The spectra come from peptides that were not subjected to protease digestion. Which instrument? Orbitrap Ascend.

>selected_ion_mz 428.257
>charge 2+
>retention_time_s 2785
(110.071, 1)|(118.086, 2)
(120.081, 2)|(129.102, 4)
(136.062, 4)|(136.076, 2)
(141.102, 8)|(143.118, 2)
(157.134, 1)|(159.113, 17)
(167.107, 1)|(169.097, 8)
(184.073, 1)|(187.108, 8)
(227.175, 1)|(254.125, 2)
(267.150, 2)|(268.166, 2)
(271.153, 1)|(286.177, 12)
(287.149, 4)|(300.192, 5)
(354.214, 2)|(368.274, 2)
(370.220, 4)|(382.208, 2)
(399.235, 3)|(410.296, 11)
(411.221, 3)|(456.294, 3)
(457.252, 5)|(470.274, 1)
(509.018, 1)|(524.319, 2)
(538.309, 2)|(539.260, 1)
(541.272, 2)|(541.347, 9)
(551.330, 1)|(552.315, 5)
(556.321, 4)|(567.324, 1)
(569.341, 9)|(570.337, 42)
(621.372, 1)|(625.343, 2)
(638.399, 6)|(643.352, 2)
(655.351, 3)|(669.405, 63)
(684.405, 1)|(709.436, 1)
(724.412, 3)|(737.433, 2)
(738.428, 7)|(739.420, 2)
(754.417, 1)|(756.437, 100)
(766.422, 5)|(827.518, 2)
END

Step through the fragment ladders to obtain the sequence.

The uncharged mass of the precursor at m/z 428.257 (2+) is 854.499 Da.

y series, read from the C-terminus, starting from water plus a proton (19.018):
y? 300.192: +281.174 = a gap (residues unknown)
y? 456.294: +156.102 = R
y? 570.337: +114.043 = N
y? 669.405: +99.068 = V
y? 756.437: +87.032 = S
The whole peptide (MH+) lies 99.07 above the last y ion, matching V

The b ladder begins at 1.007 (a proton) and is read from the N-terminus:
b2 187.108: +186.101 = maybe S + V; order not shown
b3 286.177: +99.069 = V
b5 556.321: +270.144 = maybe N + R; order not shown
b7 724.412: +168.091 = maybe A + P; order not shown
From the last b ion to the whole peptide (MH+ - H2O): 113.08 = L/I

Together the steps give VSVNR[gap 168.091]L, with each open stretch written as its mass. I and L are not distinguished.

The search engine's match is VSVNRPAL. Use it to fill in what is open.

PA weighs 168.090, for the gap of 168.091.
Its calculated mass is 854.497 Da, and the precursor gives 854.499.

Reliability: high, 99%
Assignments:
y3 300.192
y4 456.294
y5 570.337
y6 669.405
y7 756.437
b2 187.108
b3 286.177
b5 556.321
b7 724.412
y7-H2O 738.428
b2-H2O 169.097
b3-H2O 268.166
b4-H2O 382.208
b5-H2O 538.309
a2 159.113
NR internal 271.153
VNR internal 370.220
SVNR internal 457.252
Probably co-isolated: GLKNGVPAV, 2+, precursor 427.76. Ions: y1 118.086, b5 470.274, b6 569.341, y7 684.405, b8 737.433